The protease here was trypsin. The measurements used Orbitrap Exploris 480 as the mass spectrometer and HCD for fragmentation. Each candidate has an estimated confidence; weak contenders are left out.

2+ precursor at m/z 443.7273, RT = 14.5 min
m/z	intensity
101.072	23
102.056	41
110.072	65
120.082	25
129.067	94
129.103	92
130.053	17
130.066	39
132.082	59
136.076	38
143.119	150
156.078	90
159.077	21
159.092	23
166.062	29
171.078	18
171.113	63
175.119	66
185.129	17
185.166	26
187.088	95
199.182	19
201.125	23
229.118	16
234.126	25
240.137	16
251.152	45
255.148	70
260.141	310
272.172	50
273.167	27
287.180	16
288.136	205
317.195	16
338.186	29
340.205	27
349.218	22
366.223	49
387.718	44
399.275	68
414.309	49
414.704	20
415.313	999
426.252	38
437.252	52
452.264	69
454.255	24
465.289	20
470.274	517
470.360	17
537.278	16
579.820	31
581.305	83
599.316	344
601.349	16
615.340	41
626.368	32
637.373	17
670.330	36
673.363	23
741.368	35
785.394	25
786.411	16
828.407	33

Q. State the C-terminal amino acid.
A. Residue: arginine (R).

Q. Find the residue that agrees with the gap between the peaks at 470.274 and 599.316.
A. The peaks are 129.042 apart, matching glutamate (E) with residue mass 129.043.

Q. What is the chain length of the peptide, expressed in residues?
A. Length: 7 residues.

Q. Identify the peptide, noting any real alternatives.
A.
  TWEPTPR - firm, 98%

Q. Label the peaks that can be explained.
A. E immonium = 102.06, W immonium = 159.09, y1 = 175.12, y2-NH3 = 255.15, a2 = 260.14, y2 = 272.17, b2 = 288.14, y4-H2O = 452.26, y4 = 470.27, y5-H2O = 581.31, y5 = 599.32, y6 = 785.39

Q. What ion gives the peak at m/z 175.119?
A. The ion at m/z 175.119 is y1, corresponding to the last residue (R), charge 1+.